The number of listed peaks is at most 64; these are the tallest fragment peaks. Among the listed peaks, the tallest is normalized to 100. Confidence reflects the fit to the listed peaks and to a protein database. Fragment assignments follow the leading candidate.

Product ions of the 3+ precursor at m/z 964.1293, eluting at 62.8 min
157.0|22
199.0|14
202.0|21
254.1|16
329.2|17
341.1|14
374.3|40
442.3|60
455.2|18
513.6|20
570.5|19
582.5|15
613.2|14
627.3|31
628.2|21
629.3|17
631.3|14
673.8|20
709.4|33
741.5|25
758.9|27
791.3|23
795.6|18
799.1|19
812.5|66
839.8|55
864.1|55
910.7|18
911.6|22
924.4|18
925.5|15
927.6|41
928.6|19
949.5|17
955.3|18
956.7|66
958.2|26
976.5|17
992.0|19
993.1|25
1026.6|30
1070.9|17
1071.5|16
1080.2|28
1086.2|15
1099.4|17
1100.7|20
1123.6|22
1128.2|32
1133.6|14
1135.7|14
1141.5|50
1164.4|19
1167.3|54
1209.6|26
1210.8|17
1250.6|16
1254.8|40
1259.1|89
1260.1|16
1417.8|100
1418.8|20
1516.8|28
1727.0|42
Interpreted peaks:
157.0,y1-18
202.0,b2
374.3,b4
442.3,y4
570.5,y5
627.3,y6
631.3,b14^2+
709.4,y13^2+
741.5,y7
758.9,y14^2+
791.3,a9
812.5,y8
839.8,y25^3+
864.1,y16^2+
927.6,y9
928.6,y9 isotope
949.5,y18^2+
958.2,prec-18^3+
993.1,y19^2+
1026.6,y10
1080.2,y21^2+
1141.5,y11
1164.4,b13
1167.3,y23^2+
1254.8,y12
1259.1,y25^2+
1417.8,y13
1418.8,y13 isotope
1516.8,y14
1727.0,y16
Candidate peptides:
* (+57.02)-GSGDPSSSSSSGNPLVYLDVDANGKPLGR, 60%
* GSGD(+57.02)PSSSSSSGNPLVYLDVDANGKPLGR, 15%
Positional isomers that this scan does not fully resolve.
Measured neutral mass: 2889.366 Da

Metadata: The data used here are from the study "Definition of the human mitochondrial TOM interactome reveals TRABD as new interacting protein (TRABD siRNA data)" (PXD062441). Sample: Homo sapiens. Sample details: strain: HEK293 Flp-In T-REx; material: whole cell lysate; medium: SILAC DMEM high glucose with 10% dialyzed FBS; time: 72 h after siRNA transfection; silac mix: TRABD siRNA versus non-targeting siRNA. Digest: trypsin. The mass spectrometer used was Orbitrap Ascend, with HCD as the fragmentation method. Fragments were measured at unit resolution, so match them within 0.5 m/z.